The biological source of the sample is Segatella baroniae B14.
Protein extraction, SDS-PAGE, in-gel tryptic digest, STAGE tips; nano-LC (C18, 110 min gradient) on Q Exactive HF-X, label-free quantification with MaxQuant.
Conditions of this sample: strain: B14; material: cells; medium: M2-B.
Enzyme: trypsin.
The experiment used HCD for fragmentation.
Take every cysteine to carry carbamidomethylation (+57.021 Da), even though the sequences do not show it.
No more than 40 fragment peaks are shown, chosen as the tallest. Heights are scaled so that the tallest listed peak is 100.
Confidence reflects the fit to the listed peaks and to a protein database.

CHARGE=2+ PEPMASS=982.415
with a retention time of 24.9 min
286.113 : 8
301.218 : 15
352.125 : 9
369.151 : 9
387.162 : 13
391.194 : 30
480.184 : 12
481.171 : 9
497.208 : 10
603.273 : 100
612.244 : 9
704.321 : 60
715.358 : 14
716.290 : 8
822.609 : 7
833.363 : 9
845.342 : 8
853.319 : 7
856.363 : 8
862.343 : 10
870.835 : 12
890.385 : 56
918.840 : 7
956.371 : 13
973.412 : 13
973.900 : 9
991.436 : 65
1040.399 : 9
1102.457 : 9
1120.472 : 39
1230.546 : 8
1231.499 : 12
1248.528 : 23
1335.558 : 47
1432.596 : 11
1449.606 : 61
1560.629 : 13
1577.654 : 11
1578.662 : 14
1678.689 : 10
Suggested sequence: NGNTQNSQETGETPDSER
Confidence: 0.99
Chemical formula: C74H118N26O37
Calculated monoisotopic mass: 1962.8151 Da
Cleavages seen: 12 of 17
Source protein: Outer membrane protein beta-barrel domain-containing protein (PBR_0800, D8E0H5)
Protein positions: 378-395
Taxon: Segatella baroniae
Ion assignments: 286.11 = b3, 369.15 = b4-H2O, 387.16 = b4, 391.19 = y3, 497.21 = b5-H2O, 603.27 = y5, 612.24 = b6-NH3, 704.32 = y6, 716.29 = b7, 833.36 = y7, 890.39 = y8, 956.37 = b9-NH3, 973.41 = b9, 973.90 = precursor-NH3(2+), 991.44 = y9, 1102.46 = y10-H2O, 1120.47 = y10, 1231.50 = y11-NH3, 1248.53 = y11, 1335.56 = y12, 1432.60 = y13-NH3, 1449.61 = y13, 1560.63 = y14-NH3, 1577.65 = y14, 1578.66 = y14 M+1, 1678.69 = y15